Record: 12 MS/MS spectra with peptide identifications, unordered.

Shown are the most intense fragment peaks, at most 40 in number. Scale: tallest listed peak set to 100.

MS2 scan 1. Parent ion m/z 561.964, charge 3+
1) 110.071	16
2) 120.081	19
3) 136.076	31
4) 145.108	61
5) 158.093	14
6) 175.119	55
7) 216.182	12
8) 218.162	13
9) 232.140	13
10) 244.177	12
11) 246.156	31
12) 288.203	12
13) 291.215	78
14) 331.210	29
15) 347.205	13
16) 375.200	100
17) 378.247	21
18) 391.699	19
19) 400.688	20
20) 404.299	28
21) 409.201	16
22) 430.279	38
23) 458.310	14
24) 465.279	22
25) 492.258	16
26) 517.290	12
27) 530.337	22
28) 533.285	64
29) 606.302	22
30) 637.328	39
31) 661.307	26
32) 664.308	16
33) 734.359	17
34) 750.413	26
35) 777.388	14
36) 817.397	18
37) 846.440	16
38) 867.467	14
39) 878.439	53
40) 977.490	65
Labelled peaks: [(291.215, "y1 +K[+144.1021]"), (378.247, "y2 +S"), (465.279, "y3 +S"), (637.328, "y5 +GD"), (750.413, "y6 +L"), (492.258, "b3 +[+144.1021]-AEF"), (606.302, "b4 +N"), (734.359, "b5 +Q"), (817.397, "b6-H2O"), (120.081, "imm(F)"), (145.108, "tag ion")]
Possible sequences:
- [+144.1021]-AEFNQTVLGDSSK[+144.1021] (confidence 99%)
Modifications: an iTRAQ 4-plex tag on the N-terminus and an iTRAQ 4-plex tag on K13

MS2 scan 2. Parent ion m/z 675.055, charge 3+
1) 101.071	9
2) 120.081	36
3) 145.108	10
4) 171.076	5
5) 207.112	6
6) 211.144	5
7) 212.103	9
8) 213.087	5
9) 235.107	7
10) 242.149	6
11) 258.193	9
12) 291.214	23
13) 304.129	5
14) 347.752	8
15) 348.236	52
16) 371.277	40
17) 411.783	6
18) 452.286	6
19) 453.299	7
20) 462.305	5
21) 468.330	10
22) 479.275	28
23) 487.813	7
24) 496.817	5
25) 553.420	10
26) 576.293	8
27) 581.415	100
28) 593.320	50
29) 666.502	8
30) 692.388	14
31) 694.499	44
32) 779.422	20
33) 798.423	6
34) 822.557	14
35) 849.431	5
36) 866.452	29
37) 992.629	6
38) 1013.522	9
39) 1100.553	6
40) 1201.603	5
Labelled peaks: [(291.214, "y1 +K[+144.1021]"), (348.236, "y2 +G"), (479.275, "y3 +M"), (593.320, "y4 +N"), (692.388, "y5 +V"), (779.422, "y6 +S"), (866.452, "y7 +S"), (1013.522, "y8 +F"), (1100.553, "y9 +S"), (1201.603, "y10 +T"), (258.193, "b1 +[+144.1021]-L"), (371.277, "b2 +L"), (468.330, "b3 +P"), (581.415, "b4 +L"), (694.499, "b5 +L"), (822.557, "b6 +Q"), (576.293, "y4-NH3"), (849.431, "y7-NH3"), (992.629, "b8-H2O"), (553.420, "a4"), (666.502, "a5"), (207.112, "internal SF-CO"), (211.144, "internal LP"), (235.107, "internal SF"), (242.149, "internal LQ"), (452.286, "internal PLLQ"), (101.071, "imm(Q)"), (120.081, "imm(F)"), (145.108, "tag ion")]
Possible sequences:
- [+144.1021]-LLPLLQTSFSSVNMGK[+144.1021] (confidence 99%)
Modifications: an iTRAQ 4-plex tag on the N-terminus and an iTRAQ 4-plex tag on K16

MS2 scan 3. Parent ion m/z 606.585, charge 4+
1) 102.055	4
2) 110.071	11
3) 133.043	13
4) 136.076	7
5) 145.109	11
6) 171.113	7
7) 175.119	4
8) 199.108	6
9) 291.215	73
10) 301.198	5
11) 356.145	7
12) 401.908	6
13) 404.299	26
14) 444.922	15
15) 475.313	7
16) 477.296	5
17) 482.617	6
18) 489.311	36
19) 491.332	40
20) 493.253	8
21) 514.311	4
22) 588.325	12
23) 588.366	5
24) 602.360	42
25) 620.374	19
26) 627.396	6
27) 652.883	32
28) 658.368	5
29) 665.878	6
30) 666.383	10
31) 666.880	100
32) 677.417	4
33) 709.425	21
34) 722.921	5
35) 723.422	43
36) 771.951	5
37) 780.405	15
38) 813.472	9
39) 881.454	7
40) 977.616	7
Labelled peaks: [(291.215, "y1 +K[+144.1021]"), (404.299, "y2 +L"), (491.332, "y3 +S"), (620.374, "y4 +E"), (780.405, "y5 +C[+57.0215]"), (881.454, "y6 +T"), (977.616, "b6"), (489.311, "b6^2"), (602.360, "b8^2 +PE"), (401.908, "b8^3"), (666.880, "b9^2 +E"), (444.922, "b9^3"), (723.422, "b10^2 +L"), (482.617, "b10^3"), (771.951, "b11^2 +P"), (658.368, "b9-NH3^2"), (813.472, "b12-H2O^2"), (171.113, "internal GL"), (199.108, "internal PT"), (356.145, "internal PEE"), (102.055, "imm(E)"), (133.043, "imm(C(cam))"), (136.076, "imm(Y)"), (145.109, "tag ion")]
Possible sequences:
- [+144.1021]-RYAGLK[+144.1021]PEELPTC[+57.0215]ESLK[+144.1021] (confidence 99%)
Modifications: an iTRAQ 4-plex tag on the N-terminus, an iTRAQ 4-plex tag on K6, carbamidomethylation on C13 and an iTRAQ 4-plex tag on K17

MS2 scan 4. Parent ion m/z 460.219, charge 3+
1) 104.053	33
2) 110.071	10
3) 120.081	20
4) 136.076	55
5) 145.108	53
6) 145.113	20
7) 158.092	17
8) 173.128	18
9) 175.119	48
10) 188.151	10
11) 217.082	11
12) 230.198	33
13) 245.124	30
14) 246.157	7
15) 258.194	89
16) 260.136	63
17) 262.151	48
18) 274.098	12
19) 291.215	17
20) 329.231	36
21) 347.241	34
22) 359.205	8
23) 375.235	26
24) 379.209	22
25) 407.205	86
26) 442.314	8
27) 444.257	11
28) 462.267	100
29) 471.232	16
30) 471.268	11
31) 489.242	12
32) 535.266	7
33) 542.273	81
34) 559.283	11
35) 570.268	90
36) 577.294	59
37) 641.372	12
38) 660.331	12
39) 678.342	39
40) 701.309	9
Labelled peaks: [(175.119, "y1 +R"), (262.151, "y2 +S"), (375.235, "y3 +I"), (462.267, "y4 +S"), (577.294, "y5 +D"), (678.342, "y6 +T"), (260.136, "b1 +[+144.1021]-D"), (407.205, "b2 +F"), (570.268, "b3 +Y"), (701.309, "b4 +M"), (158.092, "y1-NH3"), (245.124, "y2-NH3"), (444.257, "y4-H2O"), (559.283, "y5-H2O"), (660.331, "y6-H2O"), (379.209, "a2"), (542.273, "a3"), (217.082, "internal TD"), (104.053, "imm(M)"), (120.081, "imm(F)"), (136.076, "imm(Y)"), (145.108, "tag ion")]
Possible sequences:
- [+144.1021]-DFYMTDSISR (confidence 99%)
Modifications: an iTRAQ 4-plex tag on the N-terminus

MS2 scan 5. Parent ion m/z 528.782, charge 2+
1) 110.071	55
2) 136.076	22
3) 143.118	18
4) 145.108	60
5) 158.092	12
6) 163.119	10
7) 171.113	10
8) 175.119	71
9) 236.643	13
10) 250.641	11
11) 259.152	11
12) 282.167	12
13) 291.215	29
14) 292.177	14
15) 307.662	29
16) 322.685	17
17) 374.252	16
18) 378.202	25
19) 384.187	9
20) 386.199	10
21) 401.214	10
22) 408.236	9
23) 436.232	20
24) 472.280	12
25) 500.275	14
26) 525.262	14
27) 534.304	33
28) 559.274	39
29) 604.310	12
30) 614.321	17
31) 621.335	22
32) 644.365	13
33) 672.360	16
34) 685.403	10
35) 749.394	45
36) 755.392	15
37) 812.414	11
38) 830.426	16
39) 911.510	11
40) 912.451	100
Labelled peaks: [(175.119, "y1 +R"), (621.335, "y5"), (749.394, "y7 +GA"), (436.232, "b3 +[+144.1021]-YGA"), (158.092, "y1-NH3"), (604.310, "y5-NH3"), (408.236, "a3"), (136.076, "imm(Y)"), (145.108, "tag ion")]
Possible sequences:
- [+144.1021]-YGAPSYVR (confidence 90%)
Modifications: an iTRAQ 4-plex tag on the N-terminus

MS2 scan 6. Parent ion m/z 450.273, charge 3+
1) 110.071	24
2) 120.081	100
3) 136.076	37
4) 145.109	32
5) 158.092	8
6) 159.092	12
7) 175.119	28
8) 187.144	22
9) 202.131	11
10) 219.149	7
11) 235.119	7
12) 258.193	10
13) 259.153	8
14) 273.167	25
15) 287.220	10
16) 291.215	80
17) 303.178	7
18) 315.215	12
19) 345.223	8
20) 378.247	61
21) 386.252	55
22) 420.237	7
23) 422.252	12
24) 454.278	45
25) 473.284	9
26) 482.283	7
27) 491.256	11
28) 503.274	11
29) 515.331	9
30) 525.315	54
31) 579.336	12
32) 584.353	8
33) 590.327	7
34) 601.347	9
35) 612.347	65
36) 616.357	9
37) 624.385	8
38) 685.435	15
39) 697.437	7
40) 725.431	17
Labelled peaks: [(291.215, "y1 +K[+144.1021]"), (378.247, "y2 +S"), (525.315, "y3 +F"), (624.385, "y4 +V"), (482.283, "y7^2 +PEI"), (273.167, "b1 +[+144.1021]-Q"), (386.252, "b2 +L"), (612.347, "b4 +PE"), (725.431, "b5 +I"), (473.284, "y7-H2O^2"), (584.353, "a4"), (697.437, "a5"), (120.081, "imm(F)"), (145.109, "tag ion")]
Possible sequences:
- [+144.1021]-QLPEIVFSK[+144.1021] (confidence 99%)
Modifications: an iTRAQ 4-plex tag on the N-terminus and an iTRAQ 4-plex tag on K9

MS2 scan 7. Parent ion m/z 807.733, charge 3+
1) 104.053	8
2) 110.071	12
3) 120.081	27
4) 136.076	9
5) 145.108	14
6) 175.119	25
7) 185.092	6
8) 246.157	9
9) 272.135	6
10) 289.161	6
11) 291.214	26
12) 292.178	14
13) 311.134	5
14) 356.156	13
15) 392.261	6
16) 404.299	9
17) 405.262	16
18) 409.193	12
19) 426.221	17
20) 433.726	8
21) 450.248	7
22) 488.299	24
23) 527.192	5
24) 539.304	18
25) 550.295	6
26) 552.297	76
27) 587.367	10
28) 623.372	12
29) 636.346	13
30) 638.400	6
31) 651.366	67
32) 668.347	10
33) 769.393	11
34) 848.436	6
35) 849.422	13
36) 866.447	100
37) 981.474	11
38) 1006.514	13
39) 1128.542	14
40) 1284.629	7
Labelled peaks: [(175.119, "y1 +R"), (289.161, "y2 +N"), (426.221, "y3 +H"), (539.304, "y4 +I"), (668.347, "y5 +E"), (769.393, "y6 +T"), (866.447, "y7 +P"), (433.726, "y7^2"), (981.474, "y8 +D"), (1128.542, "y9 +F"), (1284.629, "y11 +GV"), (292.178, "b1 +[+144.1021]-F"), (405.262, "b2 +I"), (552.297, "b3 +M[+15.9949]"), (651.366, "b4 +V"), (1006.514, "b8"), (272.135, "y2-NH3"), (409.193, "y3-NH3"), (848.436, "y7-H2O"), (849.422, "y7-NH3"), (488.299, "b3-CH4SO"), (587.367, "b4-CH4SO"), (623.372, "a4"), (185.092, "internal PS"), (356.156, "internal PSGN"), (104.053, "imm(M)"), (110.071, "imm(H)"), (120.081, "imm(F)"), (145.108, "tag ion")]
Possible sequences:
- [+144.1021]-FIM[+15.9949]VPSGNMGVFDPTEIHNR (confidence 99%)
Modifications: an iTRAQ 4-plex tag on the N-terminus and oxidation on M3

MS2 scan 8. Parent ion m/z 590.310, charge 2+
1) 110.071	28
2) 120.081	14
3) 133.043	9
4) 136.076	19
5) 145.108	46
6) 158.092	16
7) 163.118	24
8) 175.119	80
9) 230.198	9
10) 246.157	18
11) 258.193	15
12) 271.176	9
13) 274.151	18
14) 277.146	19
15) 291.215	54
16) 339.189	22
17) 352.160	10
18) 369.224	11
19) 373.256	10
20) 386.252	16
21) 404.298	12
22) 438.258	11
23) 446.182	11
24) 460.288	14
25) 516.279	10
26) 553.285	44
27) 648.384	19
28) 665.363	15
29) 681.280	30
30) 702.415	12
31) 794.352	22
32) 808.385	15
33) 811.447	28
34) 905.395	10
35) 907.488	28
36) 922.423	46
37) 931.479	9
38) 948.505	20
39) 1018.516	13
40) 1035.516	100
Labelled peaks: [(175.119, "y1 +R"), (681.280, "y5"), (922.423, "y7 +QI"), (258.193, "b1 +[+144.1021]-L"), (386.252, "b2 +Q"), (158.092, "y1-NH3"), (446.182, "y3-NH3"), (905.395, "y7-NH3"), (369.224, "b2-NH3"), (230.198, "a1"), (133.043, "imm(C(cam))"), (145.108, "tag ion")]
Possible sequences:
- [+144.1021]-LQISMC[+57.0215]QR (confidence 99%)
Modifications: an iTRAQ 4-plex tag on the N-terminus and carbamidomethylation on C6

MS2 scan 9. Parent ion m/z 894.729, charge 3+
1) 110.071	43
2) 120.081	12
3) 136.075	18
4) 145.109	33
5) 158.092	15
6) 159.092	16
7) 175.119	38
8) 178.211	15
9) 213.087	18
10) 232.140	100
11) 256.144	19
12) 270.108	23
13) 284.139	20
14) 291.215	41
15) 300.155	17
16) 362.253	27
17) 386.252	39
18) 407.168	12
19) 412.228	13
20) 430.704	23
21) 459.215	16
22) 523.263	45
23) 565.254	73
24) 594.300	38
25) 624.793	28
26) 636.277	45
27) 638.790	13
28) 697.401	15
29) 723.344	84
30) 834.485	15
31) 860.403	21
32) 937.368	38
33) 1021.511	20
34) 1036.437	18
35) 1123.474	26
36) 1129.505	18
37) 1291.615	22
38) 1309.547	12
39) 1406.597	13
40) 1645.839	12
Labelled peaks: [(175.119, "y1 +R"), (636.277, "y6"), (937.368, "y9 +GED"), (1036.437, "y10 +V"), (1123.474, "y11 +S"), (1309.547, "y12 +W"), (1406.597, "y13 +P"), (232.140, "b1 +[+144.1021]-S"), (523.263, "b3 +YQ"), (594.300, "b4 +A"), (723.344, "b5 +E"), (860.403, "b6 +H"), (430.704, "b6^2"), (459.215, "b7^2 +G"), (1129.505, "b9 +PD"), (565.254, "b9^2"), (638.790, "b10^2 +F"), (158.092, "y1-NH3"), (213.087, "internal PD"), (256.144, "internal PW-CO"), (270.108, "internal GPD"), (284.139, "internal PW"), (407.168, "internal HGPD"), (110.071, "imm(H)"), (120.081, "imm(F)"), (136.075, "imm(Y)"), (159.092, "imm(W)"), (145.109, "tag ion")]
Possible sequences:
- [+144.1021]-SYQAEHGPDFPWSVGEDMSADGR (confidence 99%)
Modifications: an iTRAQ 4-plex tag on the N-terminus

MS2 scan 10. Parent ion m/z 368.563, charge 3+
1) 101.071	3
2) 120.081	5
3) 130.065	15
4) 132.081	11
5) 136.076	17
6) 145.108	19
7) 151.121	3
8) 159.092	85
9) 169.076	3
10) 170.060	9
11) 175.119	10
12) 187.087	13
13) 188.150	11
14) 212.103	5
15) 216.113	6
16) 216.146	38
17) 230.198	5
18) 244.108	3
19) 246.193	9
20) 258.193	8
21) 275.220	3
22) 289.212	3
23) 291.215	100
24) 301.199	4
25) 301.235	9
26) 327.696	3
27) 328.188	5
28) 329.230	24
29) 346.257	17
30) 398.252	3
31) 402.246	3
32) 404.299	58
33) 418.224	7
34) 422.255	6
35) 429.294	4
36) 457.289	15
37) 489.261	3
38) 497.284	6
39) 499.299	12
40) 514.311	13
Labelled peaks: [(291.215, "y1 +K[+144.1021]"), (404.299, "y2 +L"), (216.146, "b1 +[+144.1021]-A"), (329.230, "b2 +I"), (457.289, "b3 +Q"), (514.311, "b4 +G"), (497.284, "b4-NH3"), (188.150, "a1"), (301.235, "a2"), (429.294, "a3"), (216.113, "internal GW-CO"), (244.108, "internal GW"), (101.071, "imm(Q)"), (159.092, "imm(W)"), (145.108, "tag ion")]
Possible sequences:
- [+144.1021]-AIQGWLK[+144.1021] (confidence 90%)
Modifications: an iTRAQ 4-plex tag on the N-terminus and an iTRAQ 4-plex tag on K7

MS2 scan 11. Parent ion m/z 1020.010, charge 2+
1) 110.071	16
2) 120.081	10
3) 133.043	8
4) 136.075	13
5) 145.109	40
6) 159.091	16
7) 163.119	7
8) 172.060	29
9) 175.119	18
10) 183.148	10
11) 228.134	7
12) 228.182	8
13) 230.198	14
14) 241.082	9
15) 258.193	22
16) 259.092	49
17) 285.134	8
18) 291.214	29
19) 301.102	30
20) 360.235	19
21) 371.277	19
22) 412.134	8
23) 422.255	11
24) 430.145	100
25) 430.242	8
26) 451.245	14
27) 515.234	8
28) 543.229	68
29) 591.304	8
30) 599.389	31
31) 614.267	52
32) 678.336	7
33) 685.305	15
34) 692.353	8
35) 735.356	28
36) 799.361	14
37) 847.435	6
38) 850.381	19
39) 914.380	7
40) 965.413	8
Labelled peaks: [(175.119, "y1 +R"), (258.193, "b1 +[+144.1021]-L"), (371.277, "b2 +I"), (599.389, "b4 +LD"), (230.198, "a1"), (110.071, "imm(H)"), (120.081, "imm(F)"), (133.043, "imm(C(cam))"), (145.109, "tag ion")]
Possible sequences:
- [+144.1021]-LILDVFC[+57.0215]GC[+57.0215]QMHFVR (confidence 90%)
Modifications: an iTRAQ 4-plex tag on the N-terminus, carbamidomethylation on C7 and carbamidomethylation on C9

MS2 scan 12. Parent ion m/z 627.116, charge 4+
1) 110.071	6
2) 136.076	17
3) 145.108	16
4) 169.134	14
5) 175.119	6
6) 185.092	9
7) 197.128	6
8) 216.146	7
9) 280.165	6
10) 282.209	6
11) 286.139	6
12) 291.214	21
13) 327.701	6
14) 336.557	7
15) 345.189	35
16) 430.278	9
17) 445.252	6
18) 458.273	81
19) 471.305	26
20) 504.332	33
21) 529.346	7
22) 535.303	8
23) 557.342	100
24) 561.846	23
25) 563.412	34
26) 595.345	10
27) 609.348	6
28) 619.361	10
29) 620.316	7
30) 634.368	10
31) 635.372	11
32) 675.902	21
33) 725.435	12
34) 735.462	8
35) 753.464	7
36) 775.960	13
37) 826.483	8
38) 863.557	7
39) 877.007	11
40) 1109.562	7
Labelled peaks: [(291.214, "y1 +K[+144.1021]"), (563.412, "y2 +K[+144.1021]"), (282.209, "y2^2"), (735.462, "y4 +GD"), (504.332, "y5^2 +K[+144.1021]"), (336.557, "y5^3"), (561.846, "y6^2 +D"), (619.361, "y7^2 +D"), (675.902, "y8^2 +L"), (725.435, "y9^2 +V"), (775.960, "y10^2 +T"), (826.483, "y11^2 +T"), (877.007, "y12^2 +T"), (216.146, "b1 +[+144.1021]-A"), (345.189, "b2 +E"), (458.273, "b3 +I"), (557.342, "b4 +V"), (753.464, "b6 +PV"), (430.278, "a3"), (529.346, "a4"), (169.134, "internal VP-CO"), (197.128, "internal VP"), (445.252, "internal DK[+144.1021]G"), (145.108, "tag ion")]
Possible sequences:
- [+144.1021]-AEIVPVTTTVLDDK[+144.1021]GDK[+144.1021]K[+144.1021] (confidence 90%)
Modifications: an iTRAQ 4-plex tag on the N-terminus, an iTRAQ 4-plex tag on K14, an iTRAQ 4-plex tag on K17 and an iTRAQ 4-plex tag on K18

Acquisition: Origin (species): Mus musculus. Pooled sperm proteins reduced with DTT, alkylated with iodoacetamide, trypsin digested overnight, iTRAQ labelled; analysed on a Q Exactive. Proteolysis was carried out with trypsin. Instrument used: Q Exactive.